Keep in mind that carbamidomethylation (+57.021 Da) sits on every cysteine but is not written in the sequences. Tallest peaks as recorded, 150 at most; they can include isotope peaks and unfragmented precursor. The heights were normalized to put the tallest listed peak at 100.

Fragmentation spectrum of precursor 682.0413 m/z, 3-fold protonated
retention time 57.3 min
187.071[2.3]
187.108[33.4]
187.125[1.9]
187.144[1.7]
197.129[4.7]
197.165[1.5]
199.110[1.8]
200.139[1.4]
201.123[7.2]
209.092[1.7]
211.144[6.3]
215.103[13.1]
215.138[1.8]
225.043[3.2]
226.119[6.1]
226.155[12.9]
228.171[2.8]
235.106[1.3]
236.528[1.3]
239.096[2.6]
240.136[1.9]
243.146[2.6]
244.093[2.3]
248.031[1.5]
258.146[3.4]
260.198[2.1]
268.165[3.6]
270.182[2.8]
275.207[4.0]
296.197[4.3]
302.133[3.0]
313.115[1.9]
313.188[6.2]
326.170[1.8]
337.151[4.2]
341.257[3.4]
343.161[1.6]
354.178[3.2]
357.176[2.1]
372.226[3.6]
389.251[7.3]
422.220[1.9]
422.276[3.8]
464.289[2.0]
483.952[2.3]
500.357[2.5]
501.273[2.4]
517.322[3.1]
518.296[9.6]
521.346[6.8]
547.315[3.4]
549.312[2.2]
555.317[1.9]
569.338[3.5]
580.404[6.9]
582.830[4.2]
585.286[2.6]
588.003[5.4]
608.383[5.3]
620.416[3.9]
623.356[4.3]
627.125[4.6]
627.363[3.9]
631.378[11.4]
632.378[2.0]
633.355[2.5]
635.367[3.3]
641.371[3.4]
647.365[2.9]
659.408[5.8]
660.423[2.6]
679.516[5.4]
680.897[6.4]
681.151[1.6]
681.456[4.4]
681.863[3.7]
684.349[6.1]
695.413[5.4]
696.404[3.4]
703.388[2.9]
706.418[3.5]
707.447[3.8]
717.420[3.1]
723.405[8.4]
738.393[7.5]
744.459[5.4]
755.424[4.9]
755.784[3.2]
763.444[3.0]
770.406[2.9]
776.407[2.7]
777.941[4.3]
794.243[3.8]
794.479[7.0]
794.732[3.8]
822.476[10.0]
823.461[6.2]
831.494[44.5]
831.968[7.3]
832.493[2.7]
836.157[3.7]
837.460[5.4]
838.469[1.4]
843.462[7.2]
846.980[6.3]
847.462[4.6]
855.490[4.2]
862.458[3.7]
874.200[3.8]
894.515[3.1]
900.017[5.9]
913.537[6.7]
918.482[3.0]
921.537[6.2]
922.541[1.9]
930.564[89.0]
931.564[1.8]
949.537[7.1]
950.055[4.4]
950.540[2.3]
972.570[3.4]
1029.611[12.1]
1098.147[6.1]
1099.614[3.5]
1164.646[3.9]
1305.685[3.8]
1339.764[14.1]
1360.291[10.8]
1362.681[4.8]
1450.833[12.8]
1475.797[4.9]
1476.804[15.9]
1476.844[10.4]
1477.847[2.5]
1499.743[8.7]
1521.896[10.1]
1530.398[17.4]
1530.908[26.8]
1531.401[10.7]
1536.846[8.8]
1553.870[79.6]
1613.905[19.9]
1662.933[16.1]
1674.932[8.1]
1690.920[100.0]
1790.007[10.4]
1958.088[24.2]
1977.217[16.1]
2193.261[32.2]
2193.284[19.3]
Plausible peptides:
  SIGTPLIGGPFTLQDTKGNK (0.90)
Monoisotopic mass: 2043.1001 Da | Bonds covered: 7 of 19 | Protein: Cu-binding protein (SCO1, A0A1D8PTX2) | Location: 112-131 | Taxon: Candida albicans
Identified fragments: 201.123 (b2); 240.136 (b3-H2O); 243.146 (y2-H2O); 258.146 (b3); 547.315 (y5); 569.338 (b6); 738.393 (y14²⁺); 843.462 (y16²⁺); 1305.685 (y12); 1362.681 (y13); 1475.797 (y14)

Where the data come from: Species sampled: Candida albicans. Experimental condition: strain: T0; genotype: wild type; material: cells; medium: YPD; time: exponential phase (OD 1.0-1.5). Proteins were proteolysed with trypsin. Analysis was carried out on Q Exactive.